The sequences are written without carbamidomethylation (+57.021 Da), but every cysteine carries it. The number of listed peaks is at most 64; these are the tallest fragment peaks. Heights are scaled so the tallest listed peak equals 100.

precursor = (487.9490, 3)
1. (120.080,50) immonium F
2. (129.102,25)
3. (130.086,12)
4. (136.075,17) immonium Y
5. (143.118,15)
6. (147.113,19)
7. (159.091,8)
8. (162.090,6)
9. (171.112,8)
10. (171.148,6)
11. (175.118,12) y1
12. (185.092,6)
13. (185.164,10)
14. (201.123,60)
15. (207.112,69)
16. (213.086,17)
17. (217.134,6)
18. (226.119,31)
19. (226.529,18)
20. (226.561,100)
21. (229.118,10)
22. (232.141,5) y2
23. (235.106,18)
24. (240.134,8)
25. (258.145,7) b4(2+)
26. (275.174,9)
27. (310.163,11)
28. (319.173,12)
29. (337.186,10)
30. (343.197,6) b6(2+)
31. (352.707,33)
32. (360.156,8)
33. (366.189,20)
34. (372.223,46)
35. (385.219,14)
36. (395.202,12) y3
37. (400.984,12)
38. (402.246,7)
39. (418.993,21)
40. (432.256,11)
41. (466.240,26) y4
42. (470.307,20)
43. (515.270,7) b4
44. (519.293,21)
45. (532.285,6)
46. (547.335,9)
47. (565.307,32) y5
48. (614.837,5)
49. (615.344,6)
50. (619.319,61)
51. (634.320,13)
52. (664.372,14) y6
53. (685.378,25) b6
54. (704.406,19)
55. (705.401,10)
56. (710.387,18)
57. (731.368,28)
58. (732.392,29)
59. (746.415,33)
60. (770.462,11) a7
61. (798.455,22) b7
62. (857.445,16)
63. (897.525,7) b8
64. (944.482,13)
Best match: FRPNIGIVVAYGR
Match confidence: 99%
Competing matches: none in contention
Modifications: none; Monoisotopic mass: 1460.8252 Da; Precursor error: -0.0 ppm; Source protein: Methionyl-tRNA formyltransferase (fmt, A0ABX5QRN6); Neutral mass: 1460.825 Da
Looks chimeric with: SFIRDIPDFPQK (3+), giving y1 147.113, b2 235.106, y3 372.223, y4 519.293, b5 619.319, y5 634.320, y6 731.368, b8 944.482

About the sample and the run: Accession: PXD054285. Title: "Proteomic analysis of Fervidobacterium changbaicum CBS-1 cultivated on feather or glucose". Species: Fervidobacterium changbaicum. Recorded for this sample: strain: CBS-1; genome: CP026721. Enzymatic digestion was performed using trypsin. Acquisition instrument: Orbitrap Exploris 480.